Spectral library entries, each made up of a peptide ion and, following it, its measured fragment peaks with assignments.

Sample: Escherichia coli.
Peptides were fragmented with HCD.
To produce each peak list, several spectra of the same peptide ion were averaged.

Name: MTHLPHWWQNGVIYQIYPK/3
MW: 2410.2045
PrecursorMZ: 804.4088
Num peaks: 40
175.12 31
185.17 33 internal VI-CO
201.12 15
211.14 23 internal LP
213.09 14
213.16 49 internal VI
215.14 28
223.16 15 internal HL-CO
226.12 15
226.16 21 y(2)-H2O
235.12 31 internal PH
243.13 28
244.17 100 y(2)
251.15 32 internal HL
292.13 22 internal YQ
342.20 21
352.14 16 b(3)-H2O
370.15 50 b(3)
407.23 42 y(3)
455.29 26
483.24 34 b(4)
558.34 43
671.43 28
694.82 34 b(11)++
717.35 28 b(6)
730.36 16
744.35 26 b(12)++
799.48 32
800.90 16 b(13)++
811.44 37 y(6)
903.43 17 b(7)
924.52 42 y(7)
927.54 42
1038.57 15
1055.60 63
1080.61 21 y(9)
1154.67 40
1194.65 26 y(10)
1283.71 27
1396.79 19
Match confidence: 0.99

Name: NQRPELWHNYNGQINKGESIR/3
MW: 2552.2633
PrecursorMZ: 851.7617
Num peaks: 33
175.12 57 y(1)
375.24 43 y(3)
399.21 54 b(3)
517.27 38
531.27 42 b(8)++
561.30 58 y(5)
588.29 71 b(9)++
625.31 34 b(5)
669.82 22 b(10)++
689.40 21 y(6)
726.84 22 b(11)++
731.95 17
738.39 48 b(6)
746.88 21 y(13)++
803.44 82 y(7)
815.41 12 y(14)++
815.91 15 y(14)++ isotope
819.38 27 b(13)++
832.41 12
840.41 25
842.94 30
845.77 11 parent-H2O+++
846.09 95 parent-NH3+++
896.47 27 a(7)
916.52 48 y(8)
924.47 100 b(7)
1061.53 53 b(8)
1078.04 9 y(18)++
1078.54 19 y(18)++ isotope
1101.60 65 y(10)
1215.65 74 y(11)
1378.71 50 y(12)
1492.75 36 y(13)
Match confidence: 0.99

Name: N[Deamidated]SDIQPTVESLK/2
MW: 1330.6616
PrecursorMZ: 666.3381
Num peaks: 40
101.07 11 immonium Q
110.07 15
120.08 8
129.10 20 y(1)-H2O
130.09 9 y(1)-NH3
136.08 16
147.11 19 y(1)
157.06 9
169.13 8
173.13 10
175.07 10 a(2)
175.12 15
181.10 7 internal PT-H2O
185.06 26 b(2)-H2O
197.13 6
199.11 9 internal PT
199.18 18
200.14 19
203.07 16 b(2)
228.13 13
242.15 7 internal IQ
280.17 8
300.08 54 b(3)-H2O
318.09 100 b(3)
347.23 18 y(3)
381.21 9
403.18 20 a(4)
409.21 10
427.22 12 internal PTVE
429.12 9
431.18 15 b(4)
476.27 18 y(4)
496.24 8
514.25 10 internal PTVES
575.34 10 y(5)
676.39 9 y(6)
773.44 93 y(7)
883.49 13 y(8)-H2O
884.47 31 y(8)-NH3
901.50 12 y(8)
Match confidence: 0.99